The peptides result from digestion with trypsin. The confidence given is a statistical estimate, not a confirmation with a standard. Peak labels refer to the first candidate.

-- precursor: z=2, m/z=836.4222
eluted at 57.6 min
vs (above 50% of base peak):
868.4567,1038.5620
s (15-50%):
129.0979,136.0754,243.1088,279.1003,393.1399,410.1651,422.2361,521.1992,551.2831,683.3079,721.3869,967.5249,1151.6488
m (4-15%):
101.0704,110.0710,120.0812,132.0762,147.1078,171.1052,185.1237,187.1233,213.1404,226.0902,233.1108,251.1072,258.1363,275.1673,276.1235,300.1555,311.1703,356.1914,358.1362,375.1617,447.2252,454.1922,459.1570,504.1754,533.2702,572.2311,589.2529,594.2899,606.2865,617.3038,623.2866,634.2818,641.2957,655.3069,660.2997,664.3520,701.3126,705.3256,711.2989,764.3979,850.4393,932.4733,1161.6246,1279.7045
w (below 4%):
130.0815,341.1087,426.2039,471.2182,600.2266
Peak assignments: 1038.5620 y(9); 868.4567 y(7); 136.0754 Imm-Y; 967.5249 y(8); 721.3869 y(6); 1151.6488 y(10); 521.1992 b(4); 422.2361 y(3); 243.1088 internal NQ; 551.2831 y(4); 279.1003 b(2); 393.1399 b(3); 120.0812 Imm-F; 504.1754 b(4)-NH3; 358.1362 internal DNQ; 634.2818 b(5); 447.2252 internal FGLE; 606.2865 a(5); 101.0704 Imm-Q; 356.1914 internal NQI; 705.3256 b(6); 533.2702 y(4)-H2O; 1279.7045 y(11); 300.1555 internal GLE; 850.4393 y(7)-H2O; 471.2182 internal DNQI
Proposed peptide: YDNQIAVFGLEFQK - 99%
Modifications: none | Chemical formula: C78H114N18O23